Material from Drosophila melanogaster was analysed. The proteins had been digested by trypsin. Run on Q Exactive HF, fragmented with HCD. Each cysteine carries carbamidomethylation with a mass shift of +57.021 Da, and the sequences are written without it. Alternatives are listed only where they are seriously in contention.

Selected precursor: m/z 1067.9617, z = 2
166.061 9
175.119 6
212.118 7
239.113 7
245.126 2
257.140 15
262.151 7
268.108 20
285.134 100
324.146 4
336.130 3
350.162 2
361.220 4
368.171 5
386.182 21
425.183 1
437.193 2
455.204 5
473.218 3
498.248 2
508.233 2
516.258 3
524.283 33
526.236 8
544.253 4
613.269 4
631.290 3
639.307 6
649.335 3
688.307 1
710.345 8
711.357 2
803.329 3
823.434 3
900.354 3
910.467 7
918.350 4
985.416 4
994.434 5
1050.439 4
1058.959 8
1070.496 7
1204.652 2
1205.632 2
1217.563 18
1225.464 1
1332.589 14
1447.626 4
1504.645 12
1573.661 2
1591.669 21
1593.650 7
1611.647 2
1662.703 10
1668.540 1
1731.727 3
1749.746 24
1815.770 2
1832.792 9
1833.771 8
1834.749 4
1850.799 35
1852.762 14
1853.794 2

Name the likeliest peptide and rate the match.
FHTSASGDDFCSLADYVSR (prob. 0.99)

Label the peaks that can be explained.
mz,ion
175.119,y1
239.113,int(HT)
245.126,y2-NH3
257.140,a2
262.151,y2
285.134,b2
361.220,y3
368.171,b3-H2O
386.182,b3
455.204,b4-H2O
473.218,b4
516.258,a5
524.283,y4
526.236,b5-H2O
544.253,b5
613.269,b6-H2O
631.290,b6
639.307,y5
688.307,b7
710.345,y6
803.329,b8
823.434,y7
900.354,b9-H2O
910.467,y8
918.350,b9
985.416,y18-H2O²⁺
994.434,y18²⁺
1058.959,p-H2O²⁺
1070.496,y9
1217.563,y10
1225.464,b11
1332.589,y11
1447.626,y12
1504.645,y13
1573.661,y14-H2O
1591.669,y14
1593.650,b15-H2O
1611.647,b15
1662.703,y15
1731.727,y16-H2O
1749.746,y16
1832.792,y17-H2O
1833.771,y17-NH3
1850.799,y17

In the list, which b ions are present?
b2, b3, b4, b5, b6, b7, b8, b9, b11 and b15.

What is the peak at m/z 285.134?
The peak at m/z 285.134 belongs to b2, i.e. the first 2 residues (FH), charge 1+.

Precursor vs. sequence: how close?
The error is +1.2 ppm, given a calculated m/z of 1067.9604.

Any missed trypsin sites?
Zero.